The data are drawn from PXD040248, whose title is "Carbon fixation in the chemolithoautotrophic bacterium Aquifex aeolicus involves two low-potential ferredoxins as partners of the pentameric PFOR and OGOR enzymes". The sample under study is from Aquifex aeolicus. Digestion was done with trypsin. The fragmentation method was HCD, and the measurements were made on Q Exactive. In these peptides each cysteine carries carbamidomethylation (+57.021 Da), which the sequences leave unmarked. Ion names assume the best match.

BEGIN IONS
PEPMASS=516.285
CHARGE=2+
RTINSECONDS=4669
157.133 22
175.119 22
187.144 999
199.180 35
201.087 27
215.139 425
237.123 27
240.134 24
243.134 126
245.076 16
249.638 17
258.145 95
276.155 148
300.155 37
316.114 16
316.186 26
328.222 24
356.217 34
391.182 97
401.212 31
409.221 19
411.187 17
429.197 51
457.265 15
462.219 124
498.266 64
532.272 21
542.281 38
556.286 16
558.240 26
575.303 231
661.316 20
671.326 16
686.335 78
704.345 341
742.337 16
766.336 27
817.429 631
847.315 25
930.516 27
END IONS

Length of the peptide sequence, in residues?
9 amino acid residues.

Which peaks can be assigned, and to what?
[(276.155, "y2 +EK"), (391.182, "y3 +D"), (462.219, "y4 +A"), (575.303, "y5 +L"), (704.345, "y6 +E"), (817.429, "y7 +I"), (409.221, "y7++"), (930.516, "y8 +L"), (215.139, "b2 +TL"), (328.222, "b3 +I"), (457.265, "b4 +E"), (258.145, "y2-H2O"), (686.335, "y6-H2O"), (187.144, "a2"), (243.134, "internal IE"), (245.076, "internal DE"), (300.155, "internal LAD"), (316.114, "internal ADE"), (356.217, "internal LIE"), (429.197, "internal ELAD")]

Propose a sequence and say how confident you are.
- TLIELADEK (99%)

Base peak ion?
m/z 187.144 = a2; the first 2 residues (TL), charge 1+, minus CO.

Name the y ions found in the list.
y2, y3, y4, y5, y6, y7 and y8.

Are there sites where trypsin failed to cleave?
Count: 0.

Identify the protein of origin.
Molybdopterin adenylyltransferase (mog, O66472), residues 59 to 67.